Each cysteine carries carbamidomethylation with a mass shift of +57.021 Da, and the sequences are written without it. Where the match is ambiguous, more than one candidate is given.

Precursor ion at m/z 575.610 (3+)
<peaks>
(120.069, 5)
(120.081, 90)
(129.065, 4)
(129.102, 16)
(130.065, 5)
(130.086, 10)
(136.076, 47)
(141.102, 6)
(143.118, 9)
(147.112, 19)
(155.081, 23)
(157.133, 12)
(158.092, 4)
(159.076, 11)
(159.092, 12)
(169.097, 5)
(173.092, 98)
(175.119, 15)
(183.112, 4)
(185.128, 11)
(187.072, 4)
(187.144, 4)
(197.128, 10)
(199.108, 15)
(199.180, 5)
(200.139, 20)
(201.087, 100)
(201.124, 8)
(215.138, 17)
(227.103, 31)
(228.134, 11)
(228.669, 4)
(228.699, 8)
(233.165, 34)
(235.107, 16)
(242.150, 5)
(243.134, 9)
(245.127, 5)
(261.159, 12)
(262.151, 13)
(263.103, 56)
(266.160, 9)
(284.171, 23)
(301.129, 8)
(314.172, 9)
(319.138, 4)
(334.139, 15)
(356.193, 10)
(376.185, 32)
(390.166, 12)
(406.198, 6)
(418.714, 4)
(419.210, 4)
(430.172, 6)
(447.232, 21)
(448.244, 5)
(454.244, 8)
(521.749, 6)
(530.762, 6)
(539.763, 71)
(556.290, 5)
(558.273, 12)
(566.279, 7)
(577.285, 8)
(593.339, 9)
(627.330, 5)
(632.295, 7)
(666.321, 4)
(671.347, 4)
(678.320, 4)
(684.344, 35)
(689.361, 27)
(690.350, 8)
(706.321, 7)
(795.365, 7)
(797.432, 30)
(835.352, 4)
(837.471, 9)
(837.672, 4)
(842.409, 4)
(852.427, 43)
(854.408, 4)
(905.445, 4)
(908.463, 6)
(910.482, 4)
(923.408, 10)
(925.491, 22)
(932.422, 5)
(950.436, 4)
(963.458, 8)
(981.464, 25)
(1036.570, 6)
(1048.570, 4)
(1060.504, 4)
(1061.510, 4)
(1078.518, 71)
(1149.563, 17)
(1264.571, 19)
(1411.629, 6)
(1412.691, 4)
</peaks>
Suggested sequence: AEIFDAPEYIEYHK
Certainty: 99%
Other candidates: none close
Formula: C81H113N17O25
Matched intensity: 71%
Bond coverage: 11 of 13
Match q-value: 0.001
Neutral mass: 1723.808 Da
Residues whose order the peaks leave open: A1-E2, D5-A6
Ions assigned: 147.11: y1, 284.17: y2, 447.23: y3, 689.36: y5, 852.43: y6, 981.46: y7, 1078.52: y8, 539.76: y8++, 1264.57: y10, 1411.63: y11, 706.32: y11++, 201.09: b2, 314.17: b3, 1149.56: b10, 129.10: y1-H2O, 130.09: y1-NH3, 266.16: y2-H2O, 558.27: y4-H2O, 671.35: y5-H2O, 963.46: y7-H2O, 1060.50: y8-H2O, 1061.51: y8-NH3, 530.76: y8-H2O++, 566.28: y9-H2O++, 173.09: a2, 141.10: internal AP-CO, 159.08: internal DA-CO, 169.10: internal AP, 187.07: internal DA, 199.11: internal PE-CO, 215.14: internal EI-CO, 227.10: internal PE, 233.17: internal IF-CO, 235.11: internal FD-CO, 243.13: internal EI, 261.16: internal IF, 263.10: internal FD, 301.13: internal YH, 334.14: internal FDA, 376.19: internal IFD, 390.17: internal PEY, 406.20: internal EYI, 430.17: internal EYH, 632.30: internal PEYIE, 120.08: F immonium, 136.08: Y immonium

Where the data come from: Enzyme used for proteolysis: trypsin. Fragmentation by HCD; spectra measured on Q Exactive HF.